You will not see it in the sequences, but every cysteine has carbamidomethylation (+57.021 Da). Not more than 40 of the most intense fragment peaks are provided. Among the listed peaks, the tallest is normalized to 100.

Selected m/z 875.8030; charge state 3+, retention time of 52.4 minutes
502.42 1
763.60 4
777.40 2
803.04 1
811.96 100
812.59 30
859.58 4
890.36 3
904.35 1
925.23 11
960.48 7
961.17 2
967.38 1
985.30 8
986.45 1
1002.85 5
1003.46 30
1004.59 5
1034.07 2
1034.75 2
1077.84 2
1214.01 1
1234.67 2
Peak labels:
y14++: 763.60
b8: 777.40
y15++: 811.96
y16-H2O++: 859.58
b9: 890.36
y17++: 925.23
y18++: 960.48
b10-H2O: 985.30
b10-H2O isotope: 986.45
b10: 1003.46
b10 isotope: 1004.59
y11: 1234.67
Candidate: VVDASSFALLPPGHPQSTVYVLAEK
Match probability: 0.90
Not ruled out: nothing close
Calculated monoisotopic mass: 2624.3850 Da | Share of listed intensity explained: 79% | Bond coverage: 6 of 24 | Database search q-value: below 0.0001

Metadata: Sample: Verticillium longisporum. Protease for the digest: trypsin. For these measurements the instrument was LTQ Orbitrap Velos and fragmentation was done by CID. The fragment scans are low resolution (about ±0.5 m/z).